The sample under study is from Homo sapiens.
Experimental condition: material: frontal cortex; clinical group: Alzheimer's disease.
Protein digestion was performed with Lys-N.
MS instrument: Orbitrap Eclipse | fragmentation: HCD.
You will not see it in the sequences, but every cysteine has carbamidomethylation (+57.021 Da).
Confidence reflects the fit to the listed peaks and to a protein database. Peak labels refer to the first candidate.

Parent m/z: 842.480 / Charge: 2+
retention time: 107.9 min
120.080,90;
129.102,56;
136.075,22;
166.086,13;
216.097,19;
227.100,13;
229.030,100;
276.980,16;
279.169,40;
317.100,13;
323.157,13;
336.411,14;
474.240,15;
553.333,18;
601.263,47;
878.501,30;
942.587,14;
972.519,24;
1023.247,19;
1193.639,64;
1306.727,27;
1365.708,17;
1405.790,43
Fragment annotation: 279.169 -> y2; 553.333 -> b5; 878.501 -> b8; 1193.639 -> b11; 1306.727 -> b12; 1405.790 -> b13; 227.100 -> internal-PE; 120.080 -> imm. F
Top candidate: KVLPDPEVISDLVFL
Confidence: 90%
Matched intensity: 45%; From protein: Neogenin (NEO1, Q92859); Species: Homo sapiens; Observed mass: 1682.945 Da